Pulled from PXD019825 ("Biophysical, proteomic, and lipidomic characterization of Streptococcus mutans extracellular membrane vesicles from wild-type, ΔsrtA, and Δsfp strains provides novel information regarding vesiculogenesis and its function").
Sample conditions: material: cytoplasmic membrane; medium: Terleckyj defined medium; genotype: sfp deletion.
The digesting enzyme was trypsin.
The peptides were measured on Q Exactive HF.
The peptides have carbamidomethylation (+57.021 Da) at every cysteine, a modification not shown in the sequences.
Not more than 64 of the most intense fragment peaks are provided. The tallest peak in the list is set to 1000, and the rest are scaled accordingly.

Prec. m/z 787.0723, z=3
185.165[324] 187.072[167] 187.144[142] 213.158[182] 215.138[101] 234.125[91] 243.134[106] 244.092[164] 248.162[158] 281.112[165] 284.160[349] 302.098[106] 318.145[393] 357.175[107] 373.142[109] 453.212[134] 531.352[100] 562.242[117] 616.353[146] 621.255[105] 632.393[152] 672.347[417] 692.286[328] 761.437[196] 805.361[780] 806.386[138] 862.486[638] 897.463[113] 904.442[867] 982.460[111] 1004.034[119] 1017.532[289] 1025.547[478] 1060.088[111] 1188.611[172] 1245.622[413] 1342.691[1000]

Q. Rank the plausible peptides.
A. N[+0.9840]KDFDAIVIPGYYTETGLITK, probability 85%

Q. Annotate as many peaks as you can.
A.
  248.162 y2+
  531.352 y5+
  632.393 y6+
  761.437 y7+
  862.486 y8+
  1025.547 y9+
  1188.611 y10+
  1245.622 y11+
  1342.691 y12+
  621.255 b5+
  692.286 b6+
  805.361 b7+
  904.442 b8+
  1017.532 b9+
  185.165 int. IV-CO
  187.072 int. DA
  187.144 int. IT-CO
  213.158 int. IV
  215.138 int. IT
  318.145 int. PGY

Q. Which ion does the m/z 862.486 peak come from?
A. The annotation at m/z 862.486 is y8+, which stands for the last 8 residues (TETGLITK), charge 1+.

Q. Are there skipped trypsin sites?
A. 1 altogether: after K2.